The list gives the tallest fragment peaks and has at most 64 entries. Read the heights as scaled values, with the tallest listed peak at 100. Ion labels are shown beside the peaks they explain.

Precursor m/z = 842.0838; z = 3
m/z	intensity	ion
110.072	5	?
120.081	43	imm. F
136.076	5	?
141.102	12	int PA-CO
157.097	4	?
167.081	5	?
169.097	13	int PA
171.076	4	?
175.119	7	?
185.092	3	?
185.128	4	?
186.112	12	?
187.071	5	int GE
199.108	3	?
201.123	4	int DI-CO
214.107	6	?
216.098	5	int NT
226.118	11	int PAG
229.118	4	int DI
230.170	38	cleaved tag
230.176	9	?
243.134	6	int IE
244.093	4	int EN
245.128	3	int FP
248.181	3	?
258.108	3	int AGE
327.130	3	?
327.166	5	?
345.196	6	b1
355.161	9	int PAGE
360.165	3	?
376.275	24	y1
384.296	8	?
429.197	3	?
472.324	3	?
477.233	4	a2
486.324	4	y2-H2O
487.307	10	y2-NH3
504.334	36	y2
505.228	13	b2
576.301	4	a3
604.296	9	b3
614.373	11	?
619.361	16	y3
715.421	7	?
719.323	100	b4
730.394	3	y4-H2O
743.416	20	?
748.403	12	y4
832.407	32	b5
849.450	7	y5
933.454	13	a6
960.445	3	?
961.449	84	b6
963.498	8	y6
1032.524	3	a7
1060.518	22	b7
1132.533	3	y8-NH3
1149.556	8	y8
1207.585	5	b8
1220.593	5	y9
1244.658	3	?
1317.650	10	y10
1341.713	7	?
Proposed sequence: (tmt)-DC(cam)VDIEVFPAGENTEDQK(tmt) [near certain]
Modifications: a TMT 6/10/11-plex tag on the N-terminus, carbamidomethylation on C2 and a TMT 6/10/11-plex tag on K18
Chemical formula: C102[13C]8H172N24[15N]2O39S
Monoisotopic mass: 2523.2205 Da
Matched intensity: 80%
Bonds covered: 16 of 17
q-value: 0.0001
Observed mass: 2523.230 Da

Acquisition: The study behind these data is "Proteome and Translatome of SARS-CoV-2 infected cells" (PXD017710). The biological source of the sample is Homo sapiens. Conditions of this sample: run type: fraction series; material: cells; fraction: 1. Proteins were subjected to digestion with trypsin. MS/MS on Q Exactive HF, fragmentation by HCD.